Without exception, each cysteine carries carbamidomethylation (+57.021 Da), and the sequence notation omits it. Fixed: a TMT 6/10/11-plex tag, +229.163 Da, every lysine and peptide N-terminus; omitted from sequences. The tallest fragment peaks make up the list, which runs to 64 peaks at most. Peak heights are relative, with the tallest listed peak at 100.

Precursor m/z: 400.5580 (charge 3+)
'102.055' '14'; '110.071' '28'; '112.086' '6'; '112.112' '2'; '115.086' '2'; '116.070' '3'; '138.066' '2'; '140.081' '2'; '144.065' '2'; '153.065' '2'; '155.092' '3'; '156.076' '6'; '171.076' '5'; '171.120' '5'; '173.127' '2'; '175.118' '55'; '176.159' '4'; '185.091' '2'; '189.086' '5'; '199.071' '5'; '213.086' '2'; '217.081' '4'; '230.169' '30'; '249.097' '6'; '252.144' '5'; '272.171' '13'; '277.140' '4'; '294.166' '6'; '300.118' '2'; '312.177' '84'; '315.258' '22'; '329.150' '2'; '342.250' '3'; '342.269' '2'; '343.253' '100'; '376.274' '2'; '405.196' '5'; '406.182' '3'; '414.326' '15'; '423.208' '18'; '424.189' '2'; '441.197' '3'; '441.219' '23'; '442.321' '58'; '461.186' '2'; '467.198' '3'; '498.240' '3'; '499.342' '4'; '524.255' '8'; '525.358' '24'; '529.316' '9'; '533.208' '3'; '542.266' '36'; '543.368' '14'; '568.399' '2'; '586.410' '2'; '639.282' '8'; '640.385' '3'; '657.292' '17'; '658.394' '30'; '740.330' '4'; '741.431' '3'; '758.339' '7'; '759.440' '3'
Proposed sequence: LVTDTEHR
Confidence: 0.99
Modifications: only the fixed ones; Calculated mass: 1198.6509 Da; Observed mass: 1198.652 Da
Fragment annotation: [(102.055, "Imm-E"), (110.071, "Imm-H"), (112.086, "Imm-R-NH3"), (175.118, "y1"), (189.086, "int. TD-CO"), (199.071, "int. TD-H2O"), (217.081, "int. TD"), (230.169, "cleaved tag"), (294.166, "y2-H2O"), (312.177, "y2"), (315.258, "a1"), (329.150, "y5++"), (343.253, "b1"), (414.326, "a2"), (423.208, "y3-H2O"), (424.189, "y3-NH3"), (441.219, "y3"), (442.321, "b2"), (524.255, "y4-H2O"), (525.358, "b3-H2O"), (542.266, "y4"), (543.368, "b3"), (639.282, "y5-H2O"), (640.385, "b4-H2O"), (657.292, "y5"), (658.394, "b4"), (740.330, "y6-H2O"), (741.431, "b5-H2O"), (758.339, "y6"), (759.440, "b5")]

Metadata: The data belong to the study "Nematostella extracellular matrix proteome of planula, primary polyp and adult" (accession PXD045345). Source organism: Nematostella vectensis. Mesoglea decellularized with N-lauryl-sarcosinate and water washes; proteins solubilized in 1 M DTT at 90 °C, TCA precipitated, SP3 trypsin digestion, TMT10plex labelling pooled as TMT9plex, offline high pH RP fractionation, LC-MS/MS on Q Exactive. Conditions of this sample: material: decellularized mesoglea (extracellular matrix). The peptides come from proteins digested with trypsin. The spectra were recorded on Q Exactive.